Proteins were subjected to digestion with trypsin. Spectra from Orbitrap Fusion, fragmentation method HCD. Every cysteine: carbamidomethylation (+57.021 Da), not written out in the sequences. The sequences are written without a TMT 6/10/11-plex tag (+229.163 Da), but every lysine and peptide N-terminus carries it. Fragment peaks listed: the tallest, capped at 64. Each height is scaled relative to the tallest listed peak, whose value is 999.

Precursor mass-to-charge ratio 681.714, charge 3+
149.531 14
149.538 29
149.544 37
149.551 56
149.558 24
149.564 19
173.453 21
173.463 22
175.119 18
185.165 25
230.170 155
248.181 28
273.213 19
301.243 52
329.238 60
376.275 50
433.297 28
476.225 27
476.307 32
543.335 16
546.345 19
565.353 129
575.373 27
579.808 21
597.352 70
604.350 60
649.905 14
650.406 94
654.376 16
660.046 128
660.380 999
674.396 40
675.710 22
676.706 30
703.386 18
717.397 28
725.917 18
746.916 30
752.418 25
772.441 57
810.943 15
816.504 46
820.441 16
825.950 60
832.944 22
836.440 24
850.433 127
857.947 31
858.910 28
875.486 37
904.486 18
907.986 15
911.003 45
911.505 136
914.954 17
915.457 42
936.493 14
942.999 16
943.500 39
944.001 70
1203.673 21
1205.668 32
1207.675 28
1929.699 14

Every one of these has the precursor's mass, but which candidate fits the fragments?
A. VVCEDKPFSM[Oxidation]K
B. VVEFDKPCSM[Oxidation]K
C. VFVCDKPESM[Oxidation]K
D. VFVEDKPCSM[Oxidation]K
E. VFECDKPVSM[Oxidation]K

(C)
Matches among the b and y ions: 4 for A, 4 for B, 10 for C, 6 for D and 5 for E.

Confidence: 99%
Ions assigned: y1+ 376.275; y5+ 836.440; y6++ 597.352; y10++ 857.947; b1+ 329.238; b2+ 476.307; b3+ 575.373; b5+ 850.433; b6++ 604.350; b8++ 717.397; y3-CH4SO+ 546.345; y5-CH4SO+ 772.441; y6-CH4SO++ 565.353; y10-CH4SO++ 825.950; a1+ 301.243; prec-CH4SO+++ 660.380; prec-H2O+++ 675.710; cleaved tag 230.170